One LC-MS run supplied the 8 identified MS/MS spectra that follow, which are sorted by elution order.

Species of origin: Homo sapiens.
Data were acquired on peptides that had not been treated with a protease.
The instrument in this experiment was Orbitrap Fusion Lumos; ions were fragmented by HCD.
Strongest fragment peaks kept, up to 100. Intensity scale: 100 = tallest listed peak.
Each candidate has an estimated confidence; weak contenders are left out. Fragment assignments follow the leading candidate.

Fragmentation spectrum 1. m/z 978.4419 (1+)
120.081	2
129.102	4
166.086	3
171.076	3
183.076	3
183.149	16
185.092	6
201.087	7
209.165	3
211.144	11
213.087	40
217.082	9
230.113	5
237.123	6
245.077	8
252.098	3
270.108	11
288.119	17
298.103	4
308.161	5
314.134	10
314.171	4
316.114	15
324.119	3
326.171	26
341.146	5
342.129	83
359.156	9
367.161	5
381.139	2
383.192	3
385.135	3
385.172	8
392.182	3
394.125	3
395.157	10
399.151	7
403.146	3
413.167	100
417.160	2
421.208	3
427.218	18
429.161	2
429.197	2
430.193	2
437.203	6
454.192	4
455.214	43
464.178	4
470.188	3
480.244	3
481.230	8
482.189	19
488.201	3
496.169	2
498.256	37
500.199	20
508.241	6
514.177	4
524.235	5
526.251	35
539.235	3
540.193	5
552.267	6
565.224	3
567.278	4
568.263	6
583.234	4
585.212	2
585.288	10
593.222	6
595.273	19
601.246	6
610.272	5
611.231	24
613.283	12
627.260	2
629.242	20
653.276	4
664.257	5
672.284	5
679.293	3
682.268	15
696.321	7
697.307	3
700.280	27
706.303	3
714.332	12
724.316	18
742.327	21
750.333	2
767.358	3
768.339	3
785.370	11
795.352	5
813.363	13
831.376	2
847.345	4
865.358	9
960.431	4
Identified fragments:
| m/z | ion |
|---|---|
| 413.17 | internal PDEA |
| 342.13 | internal PDE |
| 455.21 | b4 |
| 498.26 | a5 |
| 526.25 | b5 |
| 326.17 | b3 |
| 742.33 | b7 |
| 629.24 | internal PDEASE |
| 500.20 | internal PDEAS |
| 595.27 | b6-18 |
| 724.32 | b7-18 |
| 427.22 | a4 |
| 288.12 | internal EAS |
| 183.15 | a2 |
| 316.11 | internal DEA |
| 813.36 | b8 |
| 714.33 | a7 |
| 613.28 | b6 |
| 785.37 | a8 |
| 211.14 | b2 |
| 270.11 | internal EAS-18 |
| 585.29 | a6 |
| 359.16 | internal ASEA |
| 865.36 | y8 |
| 437.20 | b4-18 |
| 508.24 | b5-18 |
| 237.12 | y2 |
| 524.24 | y5 |
| 795.35 | b8-18 |
| 847.35 | y8-18 |
| 298.10 | internal DEA-18 |
| 653.28 | y6 |
| 960.43 | precursor-18 |
| 324.12 | internal PDE-18 |
| 403.15 | internal DEAS |
| 166.09 | y1 |
| 120.08 | immonium F |
| 417.16 | internal EASE |
Match: LPDEASEAF
Probability: 0.99
Matched intensity: 63%

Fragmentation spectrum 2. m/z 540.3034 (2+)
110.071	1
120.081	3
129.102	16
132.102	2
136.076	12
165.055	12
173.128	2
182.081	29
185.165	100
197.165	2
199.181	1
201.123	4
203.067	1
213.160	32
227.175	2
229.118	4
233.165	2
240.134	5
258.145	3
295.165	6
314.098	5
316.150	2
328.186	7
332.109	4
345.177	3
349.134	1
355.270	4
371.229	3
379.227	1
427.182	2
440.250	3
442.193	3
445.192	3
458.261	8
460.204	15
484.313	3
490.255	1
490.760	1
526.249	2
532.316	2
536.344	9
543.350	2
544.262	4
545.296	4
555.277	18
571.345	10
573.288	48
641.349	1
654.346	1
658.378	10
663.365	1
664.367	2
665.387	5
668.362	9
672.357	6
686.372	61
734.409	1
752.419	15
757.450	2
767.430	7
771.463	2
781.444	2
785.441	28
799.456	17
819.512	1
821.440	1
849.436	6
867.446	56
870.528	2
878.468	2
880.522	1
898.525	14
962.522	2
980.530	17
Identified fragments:
| m/z | ion |
|---|---|
| 185.17 | a2 |
| 867.45 | y7 |
| 213.16 | b2 |
| 182.08 | y1 |
| 785.44 | b7 |
| 980.53 | y8 |
| 460.20 | internal DSEK |
| 752.42 | y6 |
| 898.53 | b8 |
| 136.08 | immonium Y |
| 536.34 | y4 |
| 458.26 | internal SEKL |
| 328.19 | b3 |
| 767.43 | b7-18 |
| 849.44 | y7-18 |
| 295.17 | y2 |
| 672.36 | b6 |
| 240.13 | internal EK-18 |
| 314.10 | internal DSE-18 |
| 665.39 | y5 |
| 332.11 | internal DSE |
| 229.12 | internal LD |
| 355.27 | internal KLL |
| 201.12 | internal LD-28 |
| 544.26 | b5 |
| 258.15 | internal EK |
| 445.19 | internal LDSE |
| 484.31 | internal EKLL |
| 345.18 | internal SEK |
| 371.23 | internal EKL |
| 227.18 | internal LL |
| 870.53 | a8 |
| 962.52 | y8-18 |
| 316.15 | internal LDS |
| 757.45 | a7 |
| 526.25 | b5-18 |
| 199.18 | internal LL-28 |
| 880.52 | b8-18 |
| 203.07 | internal DS |
| 734.41 | y6-18 |
| 654.35 | b6-18 |
Match: VLDSEKLLY
Probability: 0.99
Matched intensity: 64%

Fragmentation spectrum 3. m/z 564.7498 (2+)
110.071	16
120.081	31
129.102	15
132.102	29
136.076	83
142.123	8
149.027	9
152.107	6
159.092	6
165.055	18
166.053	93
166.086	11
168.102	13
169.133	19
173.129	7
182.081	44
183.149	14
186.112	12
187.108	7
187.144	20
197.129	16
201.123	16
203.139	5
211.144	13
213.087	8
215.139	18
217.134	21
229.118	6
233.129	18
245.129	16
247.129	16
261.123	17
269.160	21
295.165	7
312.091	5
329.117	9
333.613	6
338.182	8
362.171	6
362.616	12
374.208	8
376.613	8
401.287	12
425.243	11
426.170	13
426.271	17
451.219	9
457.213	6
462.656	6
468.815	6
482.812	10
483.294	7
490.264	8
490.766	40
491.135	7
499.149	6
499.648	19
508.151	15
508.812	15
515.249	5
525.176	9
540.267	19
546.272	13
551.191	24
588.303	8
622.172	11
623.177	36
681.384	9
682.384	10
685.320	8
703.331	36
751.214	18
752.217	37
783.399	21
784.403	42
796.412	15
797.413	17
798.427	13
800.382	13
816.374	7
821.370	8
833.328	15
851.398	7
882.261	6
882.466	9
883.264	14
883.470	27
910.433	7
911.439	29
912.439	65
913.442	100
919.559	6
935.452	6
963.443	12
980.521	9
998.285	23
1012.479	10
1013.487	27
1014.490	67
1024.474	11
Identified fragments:
| m/z | ion |
|---|---|
| 166.05 | y1 |
| 136.08 | immonium Y |
| 703.33 | b6 |
| 233.13 | a2 |
| 261.12 | b2 |
| 800.38 | b7 |
| 426.17 | y3 |
| 963.44 | b8 |
| 329.12 | y2 |
| 374.21 | b3 |
| 588.30 | b5 |
| 685.32 | b6-18 |
| 935.45 | a8 |
| 362.17 | y3-64 |
Match: YPIVDDPYM[Oxidation]
Probability: 0.99
Matched intensity: 19%

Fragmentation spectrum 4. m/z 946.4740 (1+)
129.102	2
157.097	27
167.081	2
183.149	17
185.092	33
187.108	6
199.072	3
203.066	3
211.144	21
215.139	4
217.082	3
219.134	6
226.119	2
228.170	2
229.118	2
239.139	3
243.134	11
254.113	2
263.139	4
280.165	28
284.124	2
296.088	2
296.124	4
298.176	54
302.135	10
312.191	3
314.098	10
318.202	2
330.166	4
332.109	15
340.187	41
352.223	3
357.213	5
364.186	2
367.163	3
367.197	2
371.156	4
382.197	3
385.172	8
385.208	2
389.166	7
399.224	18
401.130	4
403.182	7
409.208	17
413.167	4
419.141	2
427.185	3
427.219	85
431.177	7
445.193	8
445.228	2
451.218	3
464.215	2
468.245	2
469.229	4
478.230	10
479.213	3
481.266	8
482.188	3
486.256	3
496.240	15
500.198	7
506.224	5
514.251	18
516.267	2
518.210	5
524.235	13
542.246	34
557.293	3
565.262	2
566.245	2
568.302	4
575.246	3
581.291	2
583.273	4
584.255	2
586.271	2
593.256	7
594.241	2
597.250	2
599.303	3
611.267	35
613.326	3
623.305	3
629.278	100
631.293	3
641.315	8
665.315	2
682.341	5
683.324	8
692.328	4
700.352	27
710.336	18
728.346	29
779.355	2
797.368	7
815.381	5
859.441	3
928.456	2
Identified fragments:
| m/z | ion |
|---|---|
| 629.28 | b6 |
| 427.22 | b4 |
| 298.18 | b3 |
| 340.19 | internal PLE |
| 611.27 | b6-18 |
| 542.25 | internal PLESD |
| 185.09 | b2 |
| 728.35 | b7 |
| 700.35 | a7 |
| 157.10 | a2 |
| 211.14 | internal PL |
| 514.25 | b5 |
| 399.22 | a4 |
| 710.34 | b7-18 |
| 183.15 | internal PL-28 |
| 409.21 | b4-18 |
| 332.11 | internal ESD |
| 496.24 | b5-18 |
| 243.13 | internal LE |
| 314.10 | internal ESD-18 |
| 302.14 | internal SDV |
| 641.32 | internal PLESDV |
| 445.19 | internal LESD |
| 797.37 | b8-18 |
| 389.17 | internal SDVS |
| 431.18 | internal ESDV |
| 219.13 | y2 |
| 187.11 | internal VS |
| 815.38 | b8 |
| 215.14 | internal LE-28 |
| 330.17 | internal LES |
| 486.26 | a5 |
| 199.07 | internal ES-18 |
| 859.44 | y8 |
| 217.08 | internal ES |
| 631.29 | y6-18 |
| 203.07 | internal SD |
| 284.12 | internal SDV-18 |
| 928.46 | precursor-18 |
| 318.20 | y3 |
Match: SPLESDVSL
Probability: 0.99
Matched intensity: 75%

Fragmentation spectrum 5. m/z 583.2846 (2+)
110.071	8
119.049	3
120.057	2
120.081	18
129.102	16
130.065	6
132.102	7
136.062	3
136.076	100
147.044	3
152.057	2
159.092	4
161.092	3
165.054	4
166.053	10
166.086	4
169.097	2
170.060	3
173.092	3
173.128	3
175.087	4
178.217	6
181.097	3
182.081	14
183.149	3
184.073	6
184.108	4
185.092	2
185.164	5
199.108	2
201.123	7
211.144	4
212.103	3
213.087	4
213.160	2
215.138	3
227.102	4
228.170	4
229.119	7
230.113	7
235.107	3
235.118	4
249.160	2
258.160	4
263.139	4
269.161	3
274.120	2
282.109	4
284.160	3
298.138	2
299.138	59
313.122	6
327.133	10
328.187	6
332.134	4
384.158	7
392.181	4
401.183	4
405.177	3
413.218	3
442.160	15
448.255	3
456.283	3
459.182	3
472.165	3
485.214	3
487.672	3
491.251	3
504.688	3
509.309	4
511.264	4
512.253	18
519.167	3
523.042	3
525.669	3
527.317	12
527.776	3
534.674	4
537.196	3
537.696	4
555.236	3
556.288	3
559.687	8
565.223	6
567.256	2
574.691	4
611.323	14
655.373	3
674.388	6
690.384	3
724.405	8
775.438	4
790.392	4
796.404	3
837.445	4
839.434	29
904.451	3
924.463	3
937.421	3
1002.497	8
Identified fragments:
| m/z | ion |
|---|---|
| 136.08 | immonium Y |
| 299.14 | a2 |
| 839.43 | y7 |
| 512.25 | y4 |
| 120.08 | immonium F |
| 442.16 | b3 |
| 611.32 | y5 |
| 166.05 | y1 |
| 327.13 | b2 |
| 1002.50 | y8 |
| 724.41 | y6 |
| 229.12 | internal DL |
| 384.16 | y3 |
| 201.12 | internal DL-28 |
| 328.19 | internal DLV |
| 313.12 | y2 |
| 185.16 | internal LV-28 |
| 392.18 | internal YDL |
| 228.17 | internal VK |
| 775.44 | y7-64 |
| 456.28 | internal DLVK |
| 448.26 | y4-64 |
| 491.25 | internal YDLV |
| 213.16 | internal LV |
Match: YYDLVKAFM[Oxidation]
Probability: 0.99
Matched intensity: 54%

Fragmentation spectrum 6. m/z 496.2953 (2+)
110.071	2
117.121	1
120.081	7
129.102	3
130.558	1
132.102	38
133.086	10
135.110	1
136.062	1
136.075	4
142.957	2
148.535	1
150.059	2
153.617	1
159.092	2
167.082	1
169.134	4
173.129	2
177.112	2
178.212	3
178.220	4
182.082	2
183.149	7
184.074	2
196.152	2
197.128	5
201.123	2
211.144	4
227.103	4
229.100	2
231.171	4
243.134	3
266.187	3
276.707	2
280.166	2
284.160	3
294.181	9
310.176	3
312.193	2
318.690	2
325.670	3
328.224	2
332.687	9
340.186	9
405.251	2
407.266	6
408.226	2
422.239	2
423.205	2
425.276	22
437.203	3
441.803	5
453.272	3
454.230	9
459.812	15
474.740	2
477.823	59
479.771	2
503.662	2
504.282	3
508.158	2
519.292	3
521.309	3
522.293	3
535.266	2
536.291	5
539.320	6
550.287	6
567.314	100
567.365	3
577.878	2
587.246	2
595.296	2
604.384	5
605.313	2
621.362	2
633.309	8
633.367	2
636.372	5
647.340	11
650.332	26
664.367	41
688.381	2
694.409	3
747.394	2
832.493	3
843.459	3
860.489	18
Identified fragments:
| m/z | ion |
|---|---|
| 567.31 | b5 |
| 664.37 | b6 |
| 132.10 | y1 |
| 425.28 | y4 |
| 860.49 | b8 |
| 647.34 | b6-17 |
| 454.23 | internal PELN |
| 340.19 | b3 |
| 294.18 | internal PPV |
| 183.15 | a2 |
| 550.29 | b5-17 |
| 407.27 | y4-18 |
| 539.32 | y5 |
| 636.37 | a6 |
| 197.13 | internal PV |
| 231.17 | y2 |
| 211.14 | b2 |
| 227.10 | internal PE |
| 169.13 | internal PV-28 |
| 832.49 | a8 |
| 843.46 | b8-17 |
| 522.29 | y5-17 |
| 243.13 | internal EL |
| 453.27 | b4 |
| 328.22 | y3 |
| 312.19 | a3 |
| 422.24 | internal LNPP |
| 408.23 | internal NPPV |
Match: LPELNPPVL
Probability: 0.98
Matched intensity: 56%

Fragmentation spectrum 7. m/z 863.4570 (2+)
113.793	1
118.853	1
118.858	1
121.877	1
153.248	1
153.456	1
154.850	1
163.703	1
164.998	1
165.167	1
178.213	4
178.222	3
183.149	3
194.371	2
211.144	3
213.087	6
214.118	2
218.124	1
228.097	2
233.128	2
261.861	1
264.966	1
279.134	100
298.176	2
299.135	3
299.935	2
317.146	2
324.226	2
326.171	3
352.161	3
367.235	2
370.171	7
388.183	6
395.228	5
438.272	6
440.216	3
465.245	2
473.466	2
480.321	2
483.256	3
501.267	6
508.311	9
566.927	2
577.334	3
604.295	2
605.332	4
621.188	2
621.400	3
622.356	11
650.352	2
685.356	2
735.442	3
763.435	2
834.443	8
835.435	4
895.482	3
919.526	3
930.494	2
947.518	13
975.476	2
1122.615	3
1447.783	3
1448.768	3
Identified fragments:
| m/z | ion |
|---|---|
| 279.13 | y2 |
| 622.36 | internal PSPILN |
| 508.31 | internal PSPIL |
| 370.17 | b5-18 |
| 388.18 | b5 |
| 438.27 | internal PILN |
| 213.09 | internal PD |
| 501.27 | b6 |
| 395.23 | internal LPSP |
| 483.26 | b6-18 |
| 1447.78 | b15 |
| 1122.62 | b12 |
| 299.14 | b4-18 |
| 211.14 | internal LP |
| 440.22 | internal LNPD |
| 895.48 | b10 |
| 183.15 | internal LP-28 |
| 326.17 | internal PDI |
| 604.30 | y5 |
| 298.18 | internal LPS |
| 228.10 | b3-18 |
| 317.15 | b4 |
| 685.36 | b8 |
| 324.23 | internal PIL |
| 214.12 | internal AAA |
| 650.35 | internal PILNPD |
Match: SSAAALPSPILNPDIPY
Probability: 0.90
Matched intensity: 68%

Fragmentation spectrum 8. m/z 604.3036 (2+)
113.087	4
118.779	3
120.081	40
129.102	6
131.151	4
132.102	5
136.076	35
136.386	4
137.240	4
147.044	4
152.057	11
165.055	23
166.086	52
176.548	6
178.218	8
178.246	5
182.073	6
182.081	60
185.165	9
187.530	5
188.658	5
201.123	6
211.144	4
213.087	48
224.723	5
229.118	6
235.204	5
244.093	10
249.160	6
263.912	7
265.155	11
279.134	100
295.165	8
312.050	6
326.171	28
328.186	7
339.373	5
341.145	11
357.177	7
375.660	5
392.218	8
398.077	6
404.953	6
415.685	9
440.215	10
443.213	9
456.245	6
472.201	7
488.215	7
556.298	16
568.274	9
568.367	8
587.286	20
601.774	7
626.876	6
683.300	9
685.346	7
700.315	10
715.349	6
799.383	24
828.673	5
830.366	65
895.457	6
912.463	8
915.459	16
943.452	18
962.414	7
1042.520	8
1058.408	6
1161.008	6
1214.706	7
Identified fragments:
| m/z | ion |
|---|---|
| 830.37 | b7 |
| 166.09 | y1 |
| 120.08 | immonium F |
| 587.29 | b5 |
| 943.45 | b8 |
| 915.46 | a8 |
| 341.15 | internal PDQ |
| 265.16 | y2 |
| 440.22 | internal PDQV |
| 568.27 | internal PDQVQ |
| 683.30 | internal PDQVQD |
| 1042.52 | b9 |
| 328.19 | internal DLV |
| 488.22 | b4 |
| 357.18 | internal QDL |
| 456.25 | internal VQDL |
| 715.35 | b6 |
Match: FPDQVQDLVF
Probability: 0.99
Matched intensity: 33%